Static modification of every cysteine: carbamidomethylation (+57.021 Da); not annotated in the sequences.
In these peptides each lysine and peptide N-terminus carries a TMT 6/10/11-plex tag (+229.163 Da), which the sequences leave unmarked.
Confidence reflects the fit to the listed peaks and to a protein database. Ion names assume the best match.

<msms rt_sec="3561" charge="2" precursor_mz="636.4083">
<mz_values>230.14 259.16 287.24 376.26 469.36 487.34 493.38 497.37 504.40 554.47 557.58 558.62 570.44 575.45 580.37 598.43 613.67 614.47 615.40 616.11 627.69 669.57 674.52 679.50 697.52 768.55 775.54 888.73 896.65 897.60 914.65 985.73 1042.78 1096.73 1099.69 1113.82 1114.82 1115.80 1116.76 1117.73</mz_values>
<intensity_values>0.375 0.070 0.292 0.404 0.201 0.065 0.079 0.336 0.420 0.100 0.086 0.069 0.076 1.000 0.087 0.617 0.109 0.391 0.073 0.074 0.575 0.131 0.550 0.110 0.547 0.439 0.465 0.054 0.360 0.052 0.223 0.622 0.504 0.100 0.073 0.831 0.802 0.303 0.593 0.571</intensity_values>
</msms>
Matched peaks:
y1 +K	376.26
y2 +Q	504.40
y3 +A	575.45
y4 +V	674.52
y5 +T	775.54
y6 +L	888.73
y7 +P	985.73
y7^2	493.38
b1 +G	287.24
b3 +PL	497.37
b4 +T	598.43
b5 +V	697.52
b6 +A	768.55
b7 +Q	896.65
y2-17	487.34
b4-18	580.37
b5-18	679.50
a1	259.16
a3	469.36
a4	570.44
a5	669.57
prec-18^2	627.69
b7 iso1	897.60
Match: GPLTVAQK
Confidence: 99%
Modified residues: only the fixed ones
Chemical formula: C52[13C]8H104N12[15N]2O15
Mass error: +0.5 ppm
Matched intensity: 59%
Backbone bonds with an ion: 7 of 7
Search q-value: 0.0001
Observed mass: 1270.802 Da
Residues whose order the peaks leave open: none

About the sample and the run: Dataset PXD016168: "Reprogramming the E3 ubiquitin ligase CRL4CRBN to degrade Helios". Species: Homo sapiens. Experimental condition: run type: fraction series; strain: Jurkat; material: cells; health: T-cell acute lymphoblastic leukemia cell line; time: 4 hours; tmt channels: vehicle (DMSO) x3, ALV1 1 µM, ALV2 1 µM; fraction: 12. The peptides come from proteins digested with trypsin. Instrument: Orbitrap Fusion Lumos, CID. Expect fragment mass errors of up to 0.5 m/z.